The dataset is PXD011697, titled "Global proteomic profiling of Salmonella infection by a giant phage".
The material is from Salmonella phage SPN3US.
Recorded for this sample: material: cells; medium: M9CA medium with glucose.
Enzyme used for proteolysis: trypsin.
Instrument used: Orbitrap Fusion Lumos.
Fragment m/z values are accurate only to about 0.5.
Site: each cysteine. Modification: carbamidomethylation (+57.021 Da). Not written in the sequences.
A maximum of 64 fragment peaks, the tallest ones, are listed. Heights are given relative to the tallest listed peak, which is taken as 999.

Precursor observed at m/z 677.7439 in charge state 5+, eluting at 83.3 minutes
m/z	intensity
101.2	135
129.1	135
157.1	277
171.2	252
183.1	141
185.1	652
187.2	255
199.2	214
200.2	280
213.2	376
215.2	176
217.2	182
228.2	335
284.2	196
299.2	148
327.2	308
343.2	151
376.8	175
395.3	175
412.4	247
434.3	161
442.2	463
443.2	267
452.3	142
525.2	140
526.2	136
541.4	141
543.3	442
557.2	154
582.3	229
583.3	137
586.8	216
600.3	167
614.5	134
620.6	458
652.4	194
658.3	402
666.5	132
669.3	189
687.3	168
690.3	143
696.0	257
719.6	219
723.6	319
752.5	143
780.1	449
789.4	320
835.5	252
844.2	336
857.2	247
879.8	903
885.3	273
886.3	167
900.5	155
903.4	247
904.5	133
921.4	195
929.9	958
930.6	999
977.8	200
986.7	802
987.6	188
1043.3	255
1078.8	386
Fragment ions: 412.4 y(3) +HKK; 541.4 y(4) +E; 666.5 y(11)(2+); 723.6 y(12)(2+) +N; 780.1 y(13)(2+) +I; 844.2 y(14)(2+) +Q; 879.8 y(15)(2+) +A; 586.8 y(15)(3+); 929.9 y(16)(2+) +T; 620.6 y(16)(3+); 986.7 y(17)(2+) +L; 658.3 y(17)(3+); 1043.3 y(18)(2+) +L; 696.0 y(18)(3+); 1078.8 y(19)(2+) +A; 719.6 y(19)(3+); 900.5 y(24)(3+); 213.2 b(2) +(+26.02)-DA; 327.2 b(3) +N; 442.2 b(4) +D; 543.3 b(5) +T; 600.3 b(6) +G; 687.3 b(7) +S; 903.4 b(9) +TD; 129.1 y(1)-H2O; 525.2 b(5)-H2O; 582.3 b(6)-H2O; 669.3 b(7)-H2O; 885.3 b(9)-H2O; 185.1 a(2); 299.2 a(3); 886.3 b(9)-H2O isotope; 904.5 b(9) isotope
Shortlist:
* (+26.02)-DANDTGSTDVQVALLTAQINHLQGHFAEHKK | 90%
Modifications: an acetaldehyde adduct on the N-terminus
Mass error: -0.8 ppm
Share of listed intensity explained: 61%
Backbone bonds with an ion: 18 of 30
Neutral mass: 3383.683 Da
Order not shown by the fragments: D1-A2, T8-D9, V10-V12, H21-A27, H29-K31